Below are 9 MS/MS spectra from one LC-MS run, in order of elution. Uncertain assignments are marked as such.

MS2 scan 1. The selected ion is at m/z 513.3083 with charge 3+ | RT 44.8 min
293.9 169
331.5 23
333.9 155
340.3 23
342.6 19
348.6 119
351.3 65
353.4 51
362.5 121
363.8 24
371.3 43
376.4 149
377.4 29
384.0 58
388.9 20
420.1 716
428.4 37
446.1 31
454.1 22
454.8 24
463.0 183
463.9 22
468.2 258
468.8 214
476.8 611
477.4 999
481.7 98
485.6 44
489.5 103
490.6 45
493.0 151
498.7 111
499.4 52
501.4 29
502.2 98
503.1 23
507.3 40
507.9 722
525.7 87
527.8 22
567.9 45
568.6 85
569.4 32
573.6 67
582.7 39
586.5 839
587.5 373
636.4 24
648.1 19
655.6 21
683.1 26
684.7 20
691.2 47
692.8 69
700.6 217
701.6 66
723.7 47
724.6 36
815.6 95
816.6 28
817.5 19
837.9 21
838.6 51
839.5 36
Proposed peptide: (+229.16)-ALATHDNPLK(+229.16) (99%)
Cleavage: one end was not made by the enzyme
Explained peaks:
586.5	y3+ or b4+
420.1	b6++
476.8	y6++ or b7++
700.6	y4+
293.9	y3++ or b4++
376.4	y1+
362.5	b5++
489.5	y2+
815.6	y5+
525.7	b8++
568.6	b4-H2O+ or y3-H2O+
701.6	y4+ isotope
838.6	b6+
723.7	b5+
490.6	y2+ isotope
485.6	b3+
377.4	y1+ isotope
816.6	y5+ isotope

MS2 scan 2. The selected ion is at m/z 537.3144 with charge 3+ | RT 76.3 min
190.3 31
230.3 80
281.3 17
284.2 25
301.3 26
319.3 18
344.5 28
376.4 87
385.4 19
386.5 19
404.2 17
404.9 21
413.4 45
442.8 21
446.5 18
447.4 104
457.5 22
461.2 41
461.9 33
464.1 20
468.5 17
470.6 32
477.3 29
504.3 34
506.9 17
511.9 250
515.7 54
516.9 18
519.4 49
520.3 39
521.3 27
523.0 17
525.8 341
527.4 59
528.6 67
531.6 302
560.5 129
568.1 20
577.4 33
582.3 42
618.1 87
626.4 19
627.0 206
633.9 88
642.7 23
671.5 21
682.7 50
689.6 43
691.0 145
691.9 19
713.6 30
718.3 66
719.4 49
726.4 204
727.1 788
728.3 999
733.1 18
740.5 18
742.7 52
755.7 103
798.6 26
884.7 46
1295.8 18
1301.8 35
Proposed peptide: (+229.16)-NLSLQNEIAK(+229.16) + a sodium ion in place of a proton (+21.982 Da) (site open) (90%)
Explained peaks:
525.8	b7++
531.6	precursor-H2O+++
560.5	y3+
447.4	y2+
633.9	y9++
376.4	y1+
618.1	b9++
527.4	b3-NH3+
413.4	y5++
582.3	b8++
577.4	y8++
477.3	y6++
344.5	b1+
457.5	b2+

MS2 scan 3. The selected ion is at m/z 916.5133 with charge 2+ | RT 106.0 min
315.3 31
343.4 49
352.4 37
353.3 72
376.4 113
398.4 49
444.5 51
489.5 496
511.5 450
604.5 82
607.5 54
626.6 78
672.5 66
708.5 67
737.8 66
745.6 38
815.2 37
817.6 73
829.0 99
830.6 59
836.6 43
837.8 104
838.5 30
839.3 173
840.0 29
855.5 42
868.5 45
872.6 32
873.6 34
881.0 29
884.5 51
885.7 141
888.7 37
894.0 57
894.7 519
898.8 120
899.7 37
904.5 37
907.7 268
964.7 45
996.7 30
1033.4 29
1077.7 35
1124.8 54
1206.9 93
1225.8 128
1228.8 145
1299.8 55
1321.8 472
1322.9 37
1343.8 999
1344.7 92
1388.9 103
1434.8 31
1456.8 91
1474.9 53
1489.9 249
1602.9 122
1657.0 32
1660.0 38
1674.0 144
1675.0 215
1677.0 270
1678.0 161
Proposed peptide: no reliable match

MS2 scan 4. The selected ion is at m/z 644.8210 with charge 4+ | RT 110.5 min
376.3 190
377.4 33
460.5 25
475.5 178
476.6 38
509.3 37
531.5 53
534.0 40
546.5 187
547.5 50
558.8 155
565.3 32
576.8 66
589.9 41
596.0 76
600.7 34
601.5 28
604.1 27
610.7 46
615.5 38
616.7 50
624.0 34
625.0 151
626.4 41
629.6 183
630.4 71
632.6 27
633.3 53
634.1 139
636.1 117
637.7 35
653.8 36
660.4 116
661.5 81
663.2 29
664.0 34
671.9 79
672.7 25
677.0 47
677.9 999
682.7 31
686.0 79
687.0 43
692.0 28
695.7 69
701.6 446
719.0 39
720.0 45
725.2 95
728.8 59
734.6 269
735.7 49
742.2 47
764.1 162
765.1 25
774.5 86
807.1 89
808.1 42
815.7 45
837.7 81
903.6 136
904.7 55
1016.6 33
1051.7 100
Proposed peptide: (+229.16)-VMAENEFGVGVPTETSDAVK(+229.16) plus a calcium ion in place of two protons (+37.947 Da), site not determined (90%)
Explained peaks:
376.3	y1+
546.5	y3+
475.5	y2+
764.1	y13++
903.6	b6+
660.4	b4+
1051.7	b18++
774.5	b5+
837.7	y14++
661.5	y4+
686.0	y11++
904.7	b6+ isotope
531.5	b3+
547.5	y3+ isotope
476.6	y2+ isotope
377.4	y1+ isotope
1016.6	y7+
460.5	b2+

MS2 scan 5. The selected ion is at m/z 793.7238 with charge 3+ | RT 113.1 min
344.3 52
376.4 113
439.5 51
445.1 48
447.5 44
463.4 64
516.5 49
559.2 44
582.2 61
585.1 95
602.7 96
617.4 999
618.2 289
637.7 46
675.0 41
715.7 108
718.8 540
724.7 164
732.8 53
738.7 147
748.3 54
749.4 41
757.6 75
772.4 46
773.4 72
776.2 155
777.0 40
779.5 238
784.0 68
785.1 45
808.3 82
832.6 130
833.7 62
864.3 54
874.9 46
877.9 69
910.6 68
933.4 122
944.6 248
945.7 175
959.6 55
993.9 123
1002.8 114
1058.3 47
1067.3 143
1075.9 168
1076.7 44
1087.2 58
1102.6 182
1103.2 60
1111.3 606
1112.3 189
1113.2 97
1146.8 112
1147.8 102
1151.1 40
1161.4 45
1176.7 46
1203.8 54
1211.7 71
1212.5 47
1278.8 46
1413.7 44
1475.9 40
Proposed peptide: no peptide assigned

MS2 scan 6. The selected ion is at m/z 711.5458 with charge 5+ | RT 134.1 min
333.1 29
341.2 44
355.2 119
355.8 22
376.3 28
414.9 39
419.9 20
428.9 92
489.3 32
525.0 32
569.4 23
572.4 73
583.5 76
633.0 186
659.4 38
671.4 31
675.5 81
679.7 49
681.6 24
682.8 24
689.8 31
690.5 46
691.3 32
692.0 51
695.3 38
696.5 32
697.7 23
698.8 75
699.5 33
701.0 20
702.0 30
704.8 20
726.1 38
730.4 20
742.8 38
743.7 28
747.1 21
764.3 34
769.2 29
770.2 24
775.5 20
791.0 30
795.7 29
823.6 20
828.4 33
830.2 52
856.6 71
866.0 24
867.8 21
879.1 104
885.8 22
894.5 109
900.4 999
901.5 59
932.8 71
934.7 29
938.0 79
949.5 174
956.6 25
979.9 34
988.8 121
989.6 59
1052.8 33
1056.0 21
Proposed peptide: (+229.16)-LNDHFPLVVWQTGSGTQTNM(+15.99)NVNEVISNR with a calcium ion in place of two protons (+37.947 Da); the site is not settled (40%)
Explained peaks:
900.4	y16-H2O++
633.0	b9++
988.8	y18++
355.2	b4++
428.9	b5++
572.4	b3+
856.6	b5+
489.3	y4+
376.3	y3+

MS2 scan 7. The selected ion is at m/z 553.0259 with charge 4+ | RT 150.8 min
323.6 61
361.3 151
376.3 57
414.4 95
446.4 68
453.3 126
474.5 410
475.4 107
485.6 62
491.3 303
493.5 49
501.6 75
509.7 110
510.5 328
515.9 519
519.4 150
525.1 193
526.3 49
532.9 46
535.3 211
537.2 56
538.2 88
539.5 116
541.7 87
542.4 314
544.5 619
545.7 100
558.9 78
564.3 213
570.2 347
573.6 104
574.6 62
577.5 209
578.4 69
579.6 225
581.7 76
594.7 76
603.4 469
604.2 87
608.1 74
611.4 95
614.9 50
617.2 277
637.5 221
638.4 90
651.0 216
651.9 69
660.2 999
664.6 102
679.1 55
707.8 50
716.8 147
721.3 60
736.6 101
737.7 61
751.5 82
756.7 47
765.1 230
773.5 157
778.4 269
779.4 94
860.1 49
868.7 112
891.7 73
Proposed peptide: (+229.16)-ALYSNILGEENTYLWR and a calcium ion in place of two protons (+37.947 Da), position not fixed by the fragments (90%)
Explained peaks:
660.2	y10++
603.4	y9++
474.5	y3+
510.5	y7++
637.5	y4+
577.5	b3+
773.5	y12++
361.3	y2+
716.8	y11++
868.7	b13++
475.4	y3+ isotope
664.6	b4+
736.6	b11++
414.4	b2+
638.4	y4+ isotope
891.7	b6+
578.4	b3+ isotope

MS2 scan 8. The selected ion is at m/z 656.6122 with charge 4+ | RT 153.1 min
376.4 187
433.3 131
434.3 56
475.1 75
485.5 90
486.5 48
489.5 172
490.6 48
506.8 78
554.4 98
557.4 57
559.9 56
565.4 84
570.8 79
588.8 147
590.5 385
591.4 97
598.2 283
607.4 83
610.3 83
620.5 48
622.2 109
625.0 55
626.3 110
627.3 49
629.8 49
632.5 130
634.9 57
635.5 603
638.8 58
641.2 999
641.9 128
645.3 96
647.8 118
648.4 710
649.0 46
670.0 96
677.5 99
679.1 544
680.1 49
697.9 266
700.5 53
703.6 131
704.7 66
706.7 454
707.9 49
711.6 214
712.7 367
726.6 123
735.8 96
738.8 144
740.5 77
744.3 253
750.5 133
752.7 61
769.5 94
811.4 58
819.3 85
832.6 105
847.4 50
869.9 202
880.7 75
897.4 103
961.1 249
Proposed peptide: (+229.16)-TILSNQTVDIPENVEITLK(+229.16) with a calcium ion in place of two protons (+37.947 Da); the site is not settled (90%)
Explained peaks:
706.7	b11++
590.5	y3+
961.1	b15++
869.9	y13++
376.4	y1+
489.5	y2+
703.6	y4+
832.6	y5+
591.4	y3+ isotope
769.5	y11++
819.3	y12++
740.5	b5-H2O+
704.7	y4+ isotope
557.4	b3+
490.6	y2+ isotope

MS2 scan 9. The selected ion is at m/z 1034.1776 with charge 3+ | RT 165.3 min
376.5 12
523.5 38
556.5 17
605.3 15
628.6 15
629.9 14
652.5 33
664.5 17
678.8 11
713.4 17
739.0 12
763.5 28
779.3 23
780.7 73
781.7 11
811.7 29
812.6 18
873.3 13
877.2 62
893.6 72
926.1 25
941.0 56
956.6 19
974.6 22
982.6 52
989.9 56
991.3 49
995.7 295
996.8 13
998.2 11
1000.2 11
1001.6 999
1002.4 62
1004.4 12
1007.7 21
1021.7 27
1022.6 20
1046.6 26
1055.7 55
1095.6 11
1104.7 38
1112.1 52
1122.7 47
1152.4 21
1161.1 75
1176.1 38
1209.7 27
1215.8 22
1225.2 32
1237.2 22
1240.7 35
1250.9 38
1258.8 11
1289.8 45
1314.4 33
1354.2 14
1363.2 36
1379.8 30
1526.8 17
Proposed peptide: (+229.16)-RIEGGS(+79.97)SNVFSMFEQTQIQEFK(+229.16) (50%); or (+229.16)-RIEGGSS(+79.97)NVFSMFEQTQIQEFK(+229.16) (45%)
These differ only in where the modification sits.
Explained peaks (first sequence):
1001.6	precursor-H3PO4+++
995.7	y14++
1161.1	b18++
780.7	y4+
893.6	y5+
877.2	b14-H3PO4++
941.0	b15-H3PO4++
1055.7	b17-H3PO4++
1112.1	b18-H3PO4++
1122.7	y7+
1289.8	b20++
1250.9	y8+
1176.1	b19-H3PO4++
523.5	y2+
1363.2	b21++
1240.7	b20-H3PO4++
652.5	y3+
1314.4	b21-H3PO4++
1225.2	b19++
1379.8	y9+
763.5	y4-NH3+
1021.7	y6+
1209.7	b9+
926.1	b14++
1237.2	y19++
1022.6	y6+ isotope
781.7	y4+ isotope
1258.8	b10-H3PO4+

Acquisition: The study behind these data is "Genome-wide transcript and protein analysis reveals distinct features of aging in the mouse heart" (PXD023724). In terms of species, the sample is from Mus musculus. Sample details: strain: Diversity Outbred; material: heart; mixed in run: 10 mice of ages 6, 12 and 18 months, both sexes. The peptides come from proteins digested with trypsin. Acquisition details: instrument Orbitrap Fusion, fragmentation CID. Fragment masses are of low resolution, good to about 0.5 m/z.